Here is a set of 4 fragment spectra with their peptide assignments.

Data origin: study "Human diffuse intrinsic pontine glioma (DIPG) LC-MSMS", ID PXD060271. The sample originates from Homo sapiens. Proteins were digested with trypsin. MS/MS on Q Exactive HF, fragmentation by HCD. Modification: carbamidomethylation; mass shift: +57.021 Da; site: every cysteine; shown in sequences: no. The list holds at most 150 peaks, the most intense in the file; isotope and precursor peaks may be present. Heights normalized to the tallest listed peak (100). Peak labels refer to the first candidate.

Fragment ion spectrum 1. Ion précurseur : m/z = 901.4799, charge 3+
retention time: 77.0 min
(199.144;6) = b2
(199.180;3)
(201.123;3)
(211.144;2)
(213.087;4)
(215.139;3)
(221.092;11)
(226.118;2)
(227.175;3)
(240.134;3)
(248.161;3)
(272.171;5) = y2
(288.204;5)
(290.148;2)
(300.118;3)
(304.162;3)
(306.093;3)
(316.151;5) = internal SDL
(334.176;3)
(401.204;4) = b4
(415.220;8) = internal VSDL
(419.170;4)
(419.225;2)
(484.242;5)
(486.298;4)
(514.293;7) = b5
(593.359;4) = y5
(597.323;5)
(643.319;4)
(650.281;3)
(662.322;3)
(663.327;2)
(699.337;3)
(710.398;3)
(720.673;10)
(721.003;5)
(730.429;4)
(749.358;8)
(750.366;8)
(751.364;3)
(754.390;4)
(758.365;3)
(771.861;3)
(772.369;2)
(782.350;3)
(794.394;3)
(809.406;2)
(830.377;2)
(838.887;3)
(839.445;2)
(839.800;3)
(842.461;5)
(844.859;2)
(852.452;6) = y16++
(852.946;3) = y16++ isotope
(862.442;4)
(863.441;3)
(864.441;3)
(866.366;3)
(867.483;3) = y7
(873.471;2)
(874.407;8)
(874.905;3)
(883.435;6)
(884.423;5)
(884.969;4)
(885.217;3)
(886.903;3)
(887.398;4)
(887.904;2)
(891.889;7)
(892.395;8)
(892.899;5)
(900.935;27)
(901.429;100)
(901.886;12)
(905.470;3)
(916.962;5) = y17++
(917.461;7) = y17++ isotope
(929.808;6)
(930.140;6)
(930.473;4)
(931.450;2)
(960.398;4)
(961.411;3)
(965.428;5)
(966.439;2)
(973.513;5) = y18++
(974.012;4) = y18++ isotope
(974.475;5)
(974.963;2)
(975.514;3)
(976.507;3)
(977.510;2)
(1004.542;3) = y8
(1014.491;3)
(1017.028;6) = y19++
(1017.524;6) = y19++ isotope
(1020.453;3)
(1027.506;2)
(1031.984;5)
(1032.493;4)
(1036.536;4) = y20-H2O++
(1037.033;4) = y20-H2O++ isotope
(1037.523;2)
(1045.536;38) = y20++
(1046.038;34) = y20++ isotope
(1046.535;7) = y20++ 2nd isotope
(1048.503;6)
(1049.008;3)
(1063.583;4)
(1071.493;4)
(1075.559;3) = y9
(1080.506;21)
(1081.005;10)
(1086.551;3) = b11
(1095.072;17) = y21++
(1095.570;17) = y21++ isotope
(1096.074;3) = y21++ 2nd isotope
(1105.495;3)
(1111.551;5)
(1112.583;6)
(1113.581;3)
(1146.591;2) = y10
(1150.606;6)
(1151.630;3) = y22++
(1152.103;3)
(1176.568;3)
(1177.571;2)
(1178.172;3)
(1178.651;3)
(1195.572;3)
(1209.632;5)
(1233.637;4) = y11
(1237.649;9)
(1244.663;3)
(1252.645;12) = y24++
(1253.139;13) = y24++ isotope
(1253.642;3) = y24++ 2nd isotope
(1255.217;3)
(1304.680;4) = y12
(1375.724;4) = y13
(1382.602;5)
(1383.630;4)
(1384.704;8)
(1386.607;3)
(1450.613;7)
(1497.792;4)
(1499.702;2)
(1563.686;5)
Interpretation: VVSDLVGSLESQLAASAAHHHHLAPR
Conf.: high, 99%
Modifications: none
Cleavages seen: 18 of 25
Measured neutral mass: 2701.418 Da

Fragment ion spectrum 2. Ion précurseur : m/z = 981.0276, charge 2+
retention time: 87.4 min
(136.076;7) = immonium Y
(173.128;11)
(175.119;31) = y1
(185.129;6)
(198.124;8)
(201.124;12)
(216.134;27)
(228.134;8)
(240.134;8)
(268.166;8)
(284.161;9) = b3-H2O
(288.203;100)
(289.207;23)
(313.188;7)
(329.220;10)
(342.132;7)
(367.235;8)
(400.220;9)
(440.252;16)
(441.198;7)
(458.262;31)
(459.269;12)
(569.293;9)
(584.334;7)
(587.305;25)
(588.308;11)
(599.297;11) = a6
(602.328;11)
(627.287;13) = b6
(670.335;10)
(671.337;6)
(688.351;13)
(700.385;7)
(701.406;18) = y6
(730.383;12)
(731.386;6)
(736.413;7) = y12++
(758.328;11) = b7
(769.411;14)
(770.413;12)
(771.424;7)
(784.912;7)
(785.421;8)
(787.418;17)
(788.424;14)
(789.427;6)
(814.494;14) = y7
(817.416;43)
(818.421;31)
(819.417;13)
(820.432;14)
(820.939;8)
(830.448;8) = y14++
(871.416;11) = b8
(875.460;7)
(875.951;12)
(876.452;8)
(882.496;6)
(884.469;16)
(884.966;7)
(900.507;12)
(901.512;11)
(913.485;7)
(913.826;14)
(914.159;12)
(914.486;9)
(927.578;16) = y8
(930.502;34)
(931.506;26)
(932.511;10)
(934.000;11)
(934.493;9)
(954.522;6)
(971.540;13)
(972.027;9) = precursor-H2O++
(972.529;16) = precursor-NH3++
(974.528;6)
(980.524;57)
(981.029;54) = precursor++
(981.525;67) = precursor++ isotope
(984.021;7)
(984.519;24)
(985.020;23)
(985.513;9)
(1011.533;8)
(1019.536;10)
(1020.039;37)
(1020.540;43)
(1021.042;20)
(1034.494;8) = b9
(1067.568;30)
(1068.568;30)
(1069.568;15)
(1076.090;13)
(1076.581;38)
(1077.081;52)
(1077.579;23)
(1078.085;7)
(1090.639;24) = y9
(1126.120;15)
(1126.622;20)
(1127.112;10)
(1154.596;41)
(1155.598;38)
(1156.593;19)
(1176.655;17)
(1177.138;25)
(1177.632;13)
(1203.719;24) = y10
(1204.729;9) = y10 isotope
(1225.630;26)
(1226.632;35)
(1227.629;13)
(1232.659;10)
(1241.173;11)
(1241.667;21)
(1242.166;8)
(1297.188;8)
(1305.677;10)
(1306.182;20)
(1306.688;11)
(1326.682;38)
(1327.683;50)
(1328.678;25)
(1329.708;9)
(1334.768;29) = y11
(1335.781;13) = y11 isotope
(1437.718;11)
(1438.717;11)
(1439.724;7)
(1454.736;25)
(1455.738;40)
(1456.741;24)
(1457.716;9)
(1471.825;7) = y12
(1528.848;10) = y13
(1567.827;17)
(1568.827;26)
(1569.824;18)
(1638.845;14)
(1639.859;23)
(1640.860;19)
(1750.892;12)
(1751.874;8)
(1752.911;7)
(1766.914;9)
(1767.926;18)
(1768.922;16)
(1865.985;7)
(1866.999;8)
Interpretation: STLMGHMLYLLGNINKR
Conf.: high, 98%
Modifications: none
Cleavages seen: 10 of 16
Measured neutral mass: 1960.041 Da

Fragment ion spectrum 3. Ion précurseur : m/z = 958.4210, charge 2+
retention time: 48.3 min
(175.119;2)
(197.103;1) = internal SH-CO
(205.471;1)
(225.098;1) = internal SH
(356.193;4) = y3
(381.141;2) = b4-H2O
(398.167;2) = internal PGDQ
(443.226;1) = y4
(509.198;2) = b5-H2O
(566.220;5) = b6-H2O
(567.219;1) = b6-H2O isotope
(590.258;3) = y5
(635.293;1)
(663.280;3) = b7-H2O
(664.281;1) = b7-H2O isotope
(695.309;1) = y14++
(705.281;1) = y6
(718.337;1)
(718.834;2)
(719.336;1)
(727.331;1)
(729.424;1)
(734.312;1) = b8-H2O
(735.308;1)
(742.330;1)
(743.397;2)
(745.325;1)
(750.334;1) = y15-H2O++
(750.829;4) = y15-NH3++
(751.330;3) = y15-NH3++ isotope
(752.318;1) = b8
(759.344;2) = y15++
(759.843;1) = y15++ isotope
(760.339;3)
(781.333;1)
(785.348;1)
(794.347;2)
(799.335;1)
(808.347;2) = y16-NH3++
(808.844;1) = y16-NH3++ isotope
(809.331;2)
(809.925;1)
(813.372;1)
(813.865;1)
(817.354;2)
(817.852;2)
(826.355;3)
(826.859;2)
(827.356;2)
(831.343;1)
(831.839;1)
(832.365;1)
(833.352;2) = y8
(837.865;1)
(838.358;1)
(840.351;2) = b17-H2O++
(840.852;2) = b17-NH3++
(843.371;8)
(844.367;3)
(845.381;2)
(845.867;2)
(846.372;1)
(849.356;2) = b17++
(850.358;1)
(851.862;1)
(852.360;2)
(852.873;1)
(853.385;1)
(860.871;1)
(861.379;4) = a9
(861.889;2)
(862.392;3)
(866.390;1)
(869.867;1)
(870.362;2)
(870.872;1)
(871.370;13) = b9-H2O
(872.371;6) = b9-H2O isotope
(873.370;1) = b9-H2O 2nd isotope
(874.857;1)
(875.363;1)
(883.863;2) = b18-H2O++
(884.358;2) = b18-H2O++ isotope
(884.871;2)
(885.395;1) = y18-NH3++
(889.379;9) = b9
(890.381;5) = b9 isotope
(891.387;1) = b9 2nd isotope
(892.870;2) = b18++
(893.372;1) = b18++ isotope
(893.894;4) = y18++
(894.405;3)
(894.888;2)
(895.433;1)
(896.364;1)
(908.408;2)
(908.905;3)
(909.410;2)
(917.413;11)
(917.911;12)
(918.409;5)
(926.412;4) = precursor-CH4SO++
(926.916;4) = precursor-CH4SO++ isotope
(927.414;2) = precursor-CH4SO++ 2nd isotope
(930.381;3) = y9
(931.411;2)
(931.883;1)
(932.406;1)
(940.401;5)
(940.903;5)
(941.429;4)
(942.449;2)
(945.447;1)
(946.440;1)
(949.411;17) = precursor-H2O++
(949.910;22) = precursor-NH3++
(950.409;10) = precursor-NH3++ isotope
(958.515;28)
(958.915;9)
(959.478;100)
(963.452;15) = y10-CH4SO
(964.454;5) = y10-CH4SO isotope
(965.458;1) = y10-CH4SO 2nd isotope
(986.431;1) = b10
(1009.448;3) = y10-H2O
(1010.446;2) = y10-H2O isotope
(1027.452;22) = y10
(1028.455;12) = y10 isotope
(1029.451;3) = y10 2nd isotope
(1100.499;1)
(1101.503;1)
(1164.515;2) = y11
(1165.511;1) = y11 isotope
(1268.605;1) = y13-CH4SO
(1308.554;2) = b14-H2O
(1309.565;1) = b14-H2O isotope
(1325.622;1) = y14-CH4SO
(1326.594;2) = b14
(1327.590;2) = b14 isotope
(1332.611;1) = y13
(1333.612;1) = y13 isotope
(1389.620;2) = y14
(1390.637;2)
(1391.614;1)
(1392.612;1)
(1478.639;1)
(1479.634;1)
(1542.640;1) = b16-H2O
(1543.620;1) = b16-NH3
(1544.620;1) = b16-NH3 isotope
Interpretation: EPGDQGPAHPPGADM(ox)SHSL
Conf.: high, 99%
Modifications: oxidation on M15
Cleavages seen: 14 of 18
Measured neutral mass: 1914.827 Da

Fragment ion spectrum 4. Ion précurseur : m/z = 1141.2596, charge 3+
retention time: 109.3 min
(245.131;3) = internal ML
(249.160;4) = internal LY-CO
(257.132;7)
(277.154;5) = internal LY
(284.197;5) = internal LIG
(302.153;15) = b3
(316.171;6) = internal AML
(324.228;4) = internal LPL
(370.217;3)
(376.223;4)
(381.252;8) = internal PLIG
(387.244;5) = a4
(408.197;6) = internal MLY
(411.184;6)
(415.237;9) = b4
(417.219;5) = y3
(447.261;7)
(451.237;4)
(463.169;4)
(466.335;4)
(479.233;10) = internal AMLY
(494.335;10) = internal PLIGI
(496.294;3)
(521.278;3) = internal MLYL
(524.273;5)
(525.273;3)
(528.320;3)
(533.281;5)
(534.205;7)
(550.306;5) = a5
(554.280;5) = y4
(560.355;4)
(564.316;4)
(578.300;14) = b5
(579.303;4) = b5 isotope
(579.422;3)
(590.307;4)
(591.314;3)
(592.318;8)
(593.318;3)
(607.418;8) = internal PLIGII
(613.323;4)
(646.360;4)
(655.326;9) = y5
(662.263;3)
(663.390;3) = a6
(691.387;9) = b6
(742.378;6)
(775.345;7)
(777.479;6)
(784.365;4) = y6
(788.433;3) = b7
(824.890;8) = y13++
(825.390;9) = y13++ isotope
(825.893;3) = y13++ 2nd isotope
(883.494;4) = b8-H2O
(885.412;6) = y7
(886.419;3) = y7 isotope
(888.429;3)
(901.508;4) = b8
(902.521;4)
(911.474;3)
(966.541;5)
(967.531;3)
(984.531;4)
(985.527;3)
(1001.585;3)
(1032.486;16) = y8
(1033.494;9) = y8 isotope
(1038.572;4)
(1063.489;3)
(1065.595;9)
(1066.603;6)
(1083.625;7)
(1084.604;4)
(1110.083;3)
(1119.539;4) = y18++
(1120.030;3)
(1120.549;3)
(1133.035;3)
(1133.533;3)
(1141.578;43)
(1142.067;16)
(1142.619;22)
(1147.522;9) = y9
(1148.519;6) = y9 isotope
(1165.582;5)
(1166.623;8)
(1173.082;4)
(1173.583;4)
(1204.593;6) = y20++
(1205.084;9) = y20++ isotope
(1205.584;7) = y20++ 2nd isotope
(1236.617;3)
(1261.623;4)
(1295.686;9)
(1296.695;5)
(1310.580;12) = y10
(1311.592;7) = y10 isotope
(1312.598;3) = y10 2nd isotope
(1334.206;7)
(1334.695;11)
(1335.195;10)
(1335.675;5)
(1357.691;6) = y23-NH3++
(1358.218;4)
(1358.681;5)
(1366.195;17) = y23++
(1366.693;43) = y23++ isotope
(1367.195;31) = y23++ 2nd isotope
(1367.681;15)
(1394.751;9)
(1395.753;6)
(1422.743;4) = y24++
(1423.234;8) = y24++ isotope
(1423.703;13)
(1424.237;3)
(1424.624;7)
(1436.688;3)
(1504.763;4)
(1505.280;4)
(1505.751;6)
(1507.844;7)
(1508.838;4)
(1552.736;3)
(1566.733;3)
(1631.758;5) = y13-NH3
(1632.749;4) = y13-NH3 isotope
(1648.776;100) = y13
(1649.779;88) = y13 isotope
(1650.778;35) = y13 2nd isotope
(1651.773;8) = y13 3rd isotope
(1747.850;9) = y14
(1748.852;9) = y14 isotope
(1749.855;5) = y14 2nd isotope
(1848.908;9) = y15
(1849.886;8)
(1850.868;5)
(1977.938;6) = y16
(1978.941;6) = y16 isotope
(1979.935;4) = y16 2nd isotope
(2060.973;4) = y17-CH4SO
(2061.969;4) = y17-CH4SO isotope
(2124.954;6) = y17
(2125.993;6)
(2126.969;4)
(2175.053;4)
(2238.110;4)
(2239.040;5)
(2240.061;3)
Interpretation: VAMLYLPLIGIIM(ox)ETVPQLYDFTETHNQR
Conf.: high, 99%
Modifications: oxidation on M13
Cleavages seen: 21 of 28
Measured neutral mass: 3420.757 Da